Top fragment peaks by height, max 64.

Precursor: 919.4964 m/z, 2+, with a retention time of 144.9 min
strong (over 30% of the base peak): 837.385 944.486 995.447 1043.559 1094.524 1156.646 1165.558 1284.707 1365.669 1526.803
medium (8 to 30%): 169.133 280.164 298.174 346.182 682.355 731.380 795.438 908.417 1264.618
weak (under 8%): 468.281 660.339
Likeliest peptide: TPIGGGAGAIVGGVAGSAVGGGR
Confidence: 0.90
PTMs: none
Elemental formula: C77H132N26O26
Mass error: -1.3 ppm
Intensity explained: 50%
Backbone bonds with an ion: 8 of 22
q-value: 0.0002
Protein: Outer membrane lipoprotein (slyB, Q88NS3)
Residues: 59-81
Protein's organism: Pseudomonas putida
Measured neutral mass: 1836.978 Da
Order not fixed by the main ion series: T1-I3, G4-A7, G8-A9, G12-V14, G16-V19, G20-R23
Annotation:
944.486: y12
1043.559: y13
1284.707: y16
1156.646: y14
1526.803: y20
795.438: b10
346.182: y4
682.355: b9
731.380: y9
660.339: y8

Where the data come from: In terms of species, the sample is from Pseudomonas putida KT2440. Recorded for this sample: strain: PaW85 (KT2440 isogenic); material: whole cells; genotype: truA deletion; medium: M9 glucose + casamino acids; time: mid-log phase. The protein sample was treated with trypsin for digestion. Which instrument? LTQ Orbitrap XL.